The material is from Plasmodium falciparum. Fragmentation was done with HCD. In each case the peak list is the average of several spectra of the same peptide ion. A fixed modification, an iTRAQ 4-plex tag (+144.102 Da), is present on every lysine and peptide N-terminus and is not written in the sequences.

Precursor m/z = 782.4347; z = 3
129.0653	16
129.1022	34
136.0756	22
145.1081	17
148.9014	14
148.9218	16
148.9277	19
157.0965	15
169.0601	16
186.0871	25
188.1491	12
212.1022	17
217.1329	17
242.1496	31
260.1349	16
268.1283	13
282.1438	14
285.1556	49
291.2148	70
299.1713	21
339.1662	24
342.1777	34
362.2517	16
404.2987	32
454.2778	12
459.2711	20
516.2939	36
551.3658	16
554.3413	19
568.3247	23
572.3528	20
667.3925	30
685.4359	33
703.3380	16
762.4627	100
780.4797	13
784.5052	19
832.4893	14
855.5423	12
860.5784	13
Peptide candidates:
* IFYVIHNILGNSVNYYK (0.90)
Molecular formula: C107[13C]6H169N25[15N]2O27; Intensity explained: 41%; Residues whose order the peaks leave open: I1-Y3, I8-Y15
Interpreted peaks: 136.0756 -> imm(Y), 145.1081 -> tag ion, 285.1556 -> LGN internal, 291.2148 -> y1, 454.2778 -> y2, 459.2711 -> b6(2+), 516.2939 -> b7(2+), 568.3247 -> b3, 667.3925 -> b4, 762.4627 -> b5-H2O, 780.4797 -> b5